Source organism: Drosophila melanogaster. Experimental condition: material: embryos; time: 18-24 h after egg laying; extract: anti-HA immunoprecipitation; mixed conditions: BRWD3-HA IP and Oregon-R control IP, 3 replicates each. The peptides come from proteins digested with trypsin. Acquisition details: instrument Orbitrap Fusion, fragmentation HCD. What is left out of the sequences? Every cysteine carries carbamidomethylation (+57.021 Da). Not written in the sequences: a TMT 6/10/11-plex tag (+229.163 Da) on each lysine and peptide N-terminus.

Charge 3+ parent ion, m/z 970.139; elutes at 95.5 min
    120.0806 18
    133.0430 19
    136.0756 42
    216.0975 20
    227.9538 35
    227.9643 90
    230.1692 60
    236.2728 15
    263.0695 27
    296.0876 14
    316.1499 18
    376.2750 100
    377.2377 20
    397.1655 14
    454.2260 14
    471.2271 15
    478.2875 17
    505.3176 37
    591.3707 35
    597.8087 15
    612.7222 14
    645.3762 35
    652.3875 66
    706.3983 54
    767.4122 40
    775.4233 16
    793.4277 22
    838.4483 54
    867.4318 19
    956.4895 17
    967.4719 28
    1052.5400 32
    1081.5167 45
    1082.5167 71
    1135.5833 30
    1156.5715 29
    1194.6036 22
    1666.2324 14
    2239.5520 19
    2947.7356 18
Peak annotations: 376.28 [y1 +K] | 505.32 [y2 +E] | 652.39 [y3 +F] | 767.41 [y4 +D] | 838.45 [y5 +A] | 1052.54 [y7 +DV] | 377.24 [b1 +F] | 478.29 [b2 +T] | 591.37 [b3 +I] | 706.40 [b4 +D] | 967.47 [b6 +CT] | 1081.52 [b7 +N] | 1194.60 [b8 +I] | 1135.58 [y8-64] | 216.10 [internal-TN] | 263.07 [internal-M[+15.9949]D] | 316.15 [internal-DSI] | 120.08 [F immonium] | 133.04 [C(cam) immonium] | 230.17 [intact tag]
Suggested sequence: FTIDCTNIAEDSIM[+15.9949]DVADFEK, probability 99%
Modified residues: oxidation on M14; Chemical formula: C120[13C]8H200N26[15N]2O44S2; Calculated monoisotopic mass: 2907.3924 Da; Share of listed intensity explained: 58%; Cleavages seen: 13 of 20; Source protein: Large ribosomal subunit protein eL22 (RpL22, P50887); Position in protein: 193-213; Organism: Drosophila melanogaster; Measured neutral mass: 2907.395 Da